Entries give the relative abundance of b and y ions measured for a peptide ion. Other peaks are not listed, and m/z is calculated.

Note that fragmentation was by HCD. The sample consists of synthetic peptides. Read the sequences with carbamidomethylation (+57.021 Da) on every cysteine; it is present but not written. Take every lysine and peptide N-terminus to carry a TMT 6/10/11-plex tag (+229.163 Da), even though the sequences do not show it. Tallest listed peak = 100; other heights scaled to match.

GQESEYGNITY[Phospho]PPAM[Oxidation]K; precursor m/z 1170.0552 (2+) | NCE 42
287.192:42 <b1>
376.276:86 <y1>
415.250:58 <b2>
523.311:9 <y2>
544.293:84 <b3>
631.325:68 <b4>
691.401:10 <y4>
760.367:100 <b5>
788.454:22 <y5>
923.431:40 <b6>
980.452:37 <b7>
1094.495:96 <b8>
1207.579:27 <b9>
1308.627:22 <b10>

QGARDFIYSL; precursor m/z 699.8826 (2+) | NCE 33
132.102:12 <y1>
219.134:51 <y2>
358.229:26 <b1>
379.211:89 <b5^2+>
382.197:15 <y3>
415.250:5 <b2>
452.746:28 <b6^2+>
486.287:6 <b3>
495.281:43 <y4>
509.288:56 <b7^2+>
590.819:100 <b8^2+>
634.335:79 <b9^2+>
642.388:4 <b4>
757.415:8 <b5>
904.484:6 <b6>
984.515:2 <y8>
1017.568:16 <b7>
1041.536:17 <y9>
1180.631:11 <b8>
1267.663:2 <b9>

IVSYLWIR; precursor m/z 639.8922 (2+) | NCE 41
175.119:100 <y1>
288.203:14 <y2>
343.254:56 <b1>
442.323:30 <b2>
474.282:12 <y3>
529.355:60 <b3>
587.366:9 <y4>
692.418:95 <b4>
750.430:9 <y5>
805.502:88 <b5>
837.462:25 <y6>
936.530:44 <y7>
991.581:10 <b6>

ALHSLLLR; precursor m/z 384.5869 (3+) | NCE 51
175.119:29 <y1>
276.179:1 <b3^2+>
288.203:6 <y2>
301.207:100 <b1>
401.287:4 <y3>
414.291:29 <b2>
601.403:1 <y5>

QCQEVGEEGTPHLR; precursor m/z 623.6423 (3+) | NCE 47
175.119:100 <y1>
261.661:4 <y4^2+>
288.203:9 <y2>
358.229:42 <b1>
425.262:7 <y3>
518.259:33 <b2>
522.315:26 <y4>
646.318:30 <b3>
680.384:13 <y6>
775.361:32 <b4>
809.426:8 <y7>
874.429:3 <b5>
931.451:3 <b6>
938.469:2 <y8>
995.490:8 <y9>

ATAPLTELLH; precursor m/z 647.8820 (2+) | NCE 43
156.077:100 <y1>
269.161:9 <y2>
301.207:7 <b1>
402.255:14 <b2>
473.292:45 <b3>
570.345:5 <b4>
683.429:21 <b5>
784.477:16 <b6>
913.519:30 <b7>
1026.603:8 <b8>

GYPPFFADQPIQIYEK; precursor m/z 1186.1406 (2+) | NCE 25
287.192:7 <b1>
376.276:25 <y1>
450.255:90 <b2>
505.318:11 <y2>
547.308:10 <b3>
668.382:23 <y3>
781.466:11 <y4>
791.429:12 <b5>
909.524:9 <y5>
938.497:9 <b6>
961.517:100 <y14^2+>
1009.534:8 <b7>
1043.048:7 <y15^2+>
1119.661:22 <y7>
1124.561:42 <b8>
1247.720:29 <y8>
1252.620:13 <b9>
1362.747:5 <y9>
1433.784:3 <y10>
1462.757:2 <b11>
1824.973:1 <y13>
1922.026:3 <y14>

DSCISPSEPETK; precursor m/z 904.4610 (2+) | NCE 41
345.197:47 <b1>
376.276:35 <y1>
432.229:29 <b2>
477.323:44 <y2>
592.260:100 <b3>
606.366:7 <y3>
703.419:89 <y4>
705.344:38 <b4>
792.376:41 <b5>
832.461:6 <y5>
889.429:3 <b6>
919.493:5 <y6>
976.461:9 <b7>
1016.546:21 <y7>
1103.578:10 <y8>
1105.503:11 <b8>
1216.662:1 <y9>
1331.599:1 <b10>
1463.725:1 <y11>